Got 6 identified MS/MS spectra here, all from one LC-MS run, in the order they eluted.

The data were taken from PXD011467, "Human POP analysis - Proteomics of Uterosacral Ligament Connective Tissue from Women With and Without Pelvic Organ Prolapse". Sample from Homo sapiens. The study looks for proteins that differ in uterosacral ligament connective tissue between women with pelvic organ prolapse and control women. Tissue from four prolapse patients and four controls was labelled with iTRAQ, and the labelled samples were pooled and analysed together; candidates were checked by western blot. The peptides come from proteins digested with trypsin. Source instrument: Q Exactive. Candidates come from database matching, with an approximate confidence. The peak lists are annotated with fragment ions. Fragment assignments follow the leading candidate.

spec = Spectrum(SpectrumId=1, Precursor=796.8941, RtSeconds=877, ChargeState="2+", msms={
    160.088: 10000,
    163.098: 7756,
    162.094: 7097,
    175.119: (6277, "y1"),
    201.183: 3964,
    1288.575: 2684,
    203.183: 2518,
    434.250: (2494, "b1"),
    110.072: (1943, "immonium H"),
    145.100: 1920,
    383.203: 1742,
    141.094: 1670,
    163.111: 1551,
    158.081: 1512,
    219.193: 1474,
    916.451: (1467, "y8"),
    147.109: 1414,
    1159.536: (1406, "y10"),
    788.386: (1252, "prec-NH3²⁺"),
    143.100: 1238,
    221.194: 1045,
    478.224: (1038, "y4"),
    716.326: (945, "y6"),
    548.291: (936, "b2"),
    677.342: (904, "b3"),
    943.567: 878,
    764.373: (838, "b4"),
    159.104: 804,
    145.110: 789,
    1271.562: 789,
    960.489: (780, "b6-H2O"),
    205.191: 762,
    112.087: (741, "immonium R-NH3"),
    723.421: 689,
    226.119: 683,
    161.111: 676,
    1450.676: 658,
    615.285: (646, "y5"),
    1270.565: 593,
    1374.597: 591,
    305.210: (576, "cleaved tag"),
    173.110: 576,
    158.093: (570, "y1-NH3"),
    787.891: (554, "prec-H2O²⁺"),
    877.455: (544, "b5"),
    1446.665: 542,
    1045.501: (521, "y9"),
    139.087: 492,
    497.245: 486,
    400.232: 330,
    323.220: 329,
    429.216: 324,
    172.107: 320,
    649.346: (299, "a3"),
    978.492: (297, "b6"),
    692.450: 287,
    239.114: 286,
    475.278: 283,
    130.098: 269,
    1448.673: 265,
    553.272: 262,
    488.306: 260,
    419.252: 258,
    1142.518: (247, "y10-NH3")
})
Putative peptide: [+304.2054]-ENESLTHSTDR
Probability correct: 0.99
Bond coverage: 8 of 10 | Neutral mass: 1591.774 Da | Residues whose order the peaks leave open: S8-D10

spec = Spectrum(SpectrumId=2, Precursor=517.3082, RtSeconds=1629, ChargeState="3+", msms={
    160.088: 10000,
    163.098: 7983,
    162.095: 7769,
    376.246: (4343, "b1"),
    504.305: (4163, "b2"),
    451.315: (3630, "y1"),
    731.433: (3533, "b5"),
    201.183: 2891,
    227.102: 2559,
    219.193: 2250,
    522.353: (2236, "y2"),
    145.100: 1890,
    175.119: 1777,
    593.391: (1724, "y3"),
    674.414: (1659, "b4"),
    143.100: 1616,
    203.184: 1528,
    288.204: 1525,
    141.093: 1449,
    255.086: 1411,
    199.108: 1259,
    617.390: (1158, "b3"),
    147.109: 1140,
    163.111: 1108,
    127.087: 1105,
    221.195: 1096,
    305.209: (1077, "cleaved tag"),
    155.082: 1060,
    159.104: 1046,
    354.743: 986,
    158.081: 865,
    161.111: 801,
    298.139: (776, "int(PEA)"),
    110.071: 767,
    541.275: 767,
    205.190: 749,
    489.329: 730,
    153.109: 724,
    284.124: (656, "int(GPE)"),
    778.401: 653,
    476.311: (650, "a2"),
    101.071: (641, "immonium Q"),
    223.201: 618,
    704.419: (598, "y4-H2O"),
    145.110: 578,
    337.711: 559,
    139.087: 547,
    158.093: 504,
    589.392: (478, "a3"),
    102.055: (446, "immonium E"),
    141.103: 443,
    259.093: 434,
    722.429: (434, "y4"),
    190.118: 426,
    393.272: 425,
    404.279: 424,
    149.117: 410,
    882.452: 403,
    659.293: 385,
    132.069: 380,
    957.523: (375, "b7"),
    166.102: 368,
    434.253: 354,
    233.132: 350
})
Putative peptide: [+304.2054]-AQLGGPEAAK[+304.2054]
Probability correct: 0.99
Bond coverage: 9 of 9 | Neutral mass: 1548.903 Da | Residues whose order the peaks leave open: none

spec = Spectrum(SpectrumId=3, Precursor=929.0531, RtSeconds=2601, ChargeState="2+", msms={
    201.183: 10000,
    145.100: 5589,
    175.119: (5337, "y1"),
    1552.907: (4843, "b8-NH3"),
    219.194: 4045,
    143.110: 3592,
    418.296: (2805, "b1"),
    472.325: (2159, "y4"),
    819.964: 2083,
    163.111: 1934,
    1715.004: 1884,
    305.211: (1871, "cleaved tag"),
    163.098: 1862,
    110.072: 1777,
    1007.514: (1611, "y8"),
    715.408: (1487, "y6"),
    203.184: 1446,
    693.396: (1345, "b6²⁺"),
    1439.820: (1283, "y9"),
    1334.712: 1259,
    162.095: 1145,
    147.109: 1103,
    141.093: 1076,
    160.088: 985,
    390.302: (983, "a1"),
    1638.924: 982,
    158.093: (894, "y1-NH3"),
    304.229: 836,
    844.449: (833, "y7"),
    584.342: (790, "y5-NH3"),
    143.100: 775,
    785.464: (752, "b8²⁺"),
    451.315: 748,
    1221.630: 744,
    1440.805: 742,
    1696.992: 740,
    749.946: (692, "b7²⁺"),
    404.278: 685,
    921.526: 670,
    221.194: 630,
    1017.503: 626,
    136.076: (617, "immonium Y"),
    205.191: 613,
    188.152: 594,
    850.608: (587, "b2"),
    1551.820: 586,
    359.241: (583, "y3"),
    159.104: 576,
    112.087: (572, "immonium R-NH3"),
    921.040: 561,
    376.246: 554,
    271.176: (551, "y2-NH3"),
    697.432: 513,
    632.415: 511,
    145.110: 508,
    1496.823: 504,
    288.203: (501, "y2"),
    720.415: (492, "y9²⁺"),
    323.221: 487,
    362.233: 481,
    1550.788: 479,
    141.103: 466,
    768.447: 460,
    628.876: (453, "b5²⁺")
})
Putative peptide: [+304.2054]-LK[+304.2054]YENELALR
Probability correct: 0.99
Bond coverage: 9 of 9 | Neutral mass: 1856.092 Da | Residues whose order the peaks leave open: none

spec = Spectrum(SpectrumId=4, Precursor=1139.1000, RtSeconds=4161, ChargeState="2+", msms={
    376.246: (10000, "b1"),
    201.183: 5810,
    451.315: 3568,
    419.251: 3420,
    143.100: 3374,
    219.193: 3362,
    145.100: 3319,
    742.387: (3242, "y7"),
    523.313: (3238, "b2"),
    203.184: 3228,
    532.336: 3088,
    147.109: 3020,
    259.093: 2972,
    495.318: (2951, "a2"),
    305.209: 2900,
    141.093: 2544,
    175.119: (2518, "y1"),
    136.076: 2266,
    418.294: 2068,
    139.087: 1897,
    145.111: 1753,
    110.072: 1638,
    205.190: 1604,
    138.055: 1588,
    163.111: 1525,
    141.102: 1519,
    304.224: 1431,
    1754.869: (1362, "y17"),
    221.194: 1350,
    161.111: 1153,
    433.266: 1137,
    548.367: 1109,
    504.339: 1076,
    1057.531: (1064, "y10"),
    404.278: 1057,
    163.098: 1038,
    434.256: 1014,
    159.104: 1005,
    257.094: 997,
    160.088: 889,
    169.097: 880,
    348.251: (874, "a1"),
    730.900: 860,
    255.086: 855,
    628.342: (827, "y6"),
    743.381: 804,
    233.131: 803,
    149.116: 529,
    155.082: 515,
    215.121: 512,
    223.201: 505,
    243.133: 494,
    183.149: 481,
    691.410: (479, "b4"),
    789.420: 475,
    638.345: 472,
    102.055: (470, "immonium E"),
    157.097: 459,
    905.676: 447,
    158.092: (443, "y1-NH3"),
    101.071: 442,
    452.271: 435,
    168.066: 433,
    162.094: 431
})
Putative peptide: [+304.2054]-AFPALTSLDLSDNPGLGER
Probability correct: 0.90
Bond coverage: 7 of 18 | Neutral mass: 2276.185 Da | Residues whose order the peaks leave open: P3-A4, L5-D9, L10-D12, P14-E18

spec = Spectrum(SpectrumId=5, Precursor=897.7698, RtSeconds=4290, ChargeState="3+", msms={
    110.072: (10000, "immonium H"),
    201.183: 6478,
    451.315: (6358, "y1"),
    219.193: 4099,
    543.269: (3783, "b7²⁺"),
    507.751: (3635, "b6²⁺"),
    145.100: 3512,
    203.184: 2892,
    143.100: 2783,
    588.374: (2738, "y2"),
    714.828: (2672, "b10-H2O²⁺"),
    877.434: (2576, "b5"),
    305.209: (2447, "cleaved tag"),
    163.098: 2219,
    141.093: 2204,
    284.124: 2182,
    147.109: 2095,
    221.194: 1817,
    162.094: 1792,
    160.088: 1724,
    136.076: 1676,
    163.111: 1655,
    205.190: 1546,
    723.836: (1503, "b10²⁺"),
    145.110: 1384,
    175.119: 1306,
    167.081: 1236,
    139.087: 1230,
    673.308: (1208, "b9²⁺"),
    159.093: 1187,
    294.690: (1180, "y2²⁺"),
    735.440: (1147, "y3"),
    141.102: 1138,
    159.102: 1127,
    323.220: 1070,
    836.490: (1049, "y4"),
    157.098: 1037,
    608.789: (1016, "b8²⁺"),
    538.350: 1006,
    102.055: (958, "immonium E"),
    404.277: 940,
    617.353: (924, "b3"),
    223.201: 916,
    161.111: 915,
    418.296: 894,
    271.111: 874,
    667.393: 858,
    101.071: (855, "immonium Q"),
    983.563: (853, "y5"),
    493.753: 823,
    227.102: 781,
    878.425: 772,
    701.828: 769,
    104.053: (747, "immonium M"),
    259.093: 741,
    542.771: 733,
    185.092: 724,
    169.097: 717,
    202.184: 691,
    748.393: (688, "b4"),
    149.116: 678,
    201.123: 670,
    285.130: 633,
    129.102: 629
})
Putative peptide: [+304.2054]-PSQMEHAMETMMFTFHK[+304.2054]
Probability correct: 0.99
Bond coverage: 13 of 16 | Neutral mass: 2690.288 Da | Residues whose order the peaks leave open: P1-Q3

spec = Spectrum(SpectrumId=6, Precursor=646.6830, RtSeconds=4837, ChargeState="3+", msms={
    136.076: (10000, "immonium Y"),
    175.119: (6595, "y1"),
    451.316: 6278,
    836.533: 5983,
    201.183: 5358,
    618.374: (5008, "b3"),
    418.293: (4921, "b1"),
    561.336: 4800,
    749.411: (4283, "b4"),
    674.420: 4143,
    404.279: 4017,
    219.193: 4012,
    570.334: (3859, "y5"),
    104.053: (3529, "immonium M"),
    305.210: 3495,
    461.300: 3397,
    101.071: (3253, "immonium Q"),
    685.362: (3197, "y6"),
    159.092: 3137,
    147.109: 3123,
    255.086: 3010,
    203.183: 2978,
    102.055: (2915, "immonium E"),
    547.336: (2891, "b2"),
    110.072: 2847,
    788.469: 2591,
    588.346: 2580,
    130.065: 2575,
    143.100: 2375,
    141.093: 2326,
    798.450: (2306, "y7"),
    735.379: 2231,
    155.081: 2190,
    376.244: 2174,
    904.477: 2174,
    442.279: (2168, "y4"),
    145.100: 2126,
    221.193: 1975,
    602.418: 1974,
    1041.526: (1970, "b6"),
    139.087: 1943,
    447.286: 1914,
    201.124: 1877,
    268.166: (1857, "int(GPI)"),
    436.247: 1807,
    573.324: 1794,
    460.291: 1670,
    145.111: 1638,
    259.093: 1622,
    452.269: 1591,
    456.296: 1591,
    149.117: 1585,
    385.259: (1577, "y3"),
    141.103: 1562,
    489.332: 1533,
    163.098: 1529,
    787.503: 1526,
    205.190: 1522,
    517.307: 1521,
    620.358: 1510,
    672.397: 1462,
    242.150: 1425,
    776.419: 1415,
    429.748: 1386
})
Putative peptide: [+304.2054]-LEAMYEVIDQGPIR
Probability correct: 0.99
Bond coverage: 11 of 13 | Neutral mass: 1937.027 Da | Residues whose order the peaks leave open: Y5-E6, P12-I13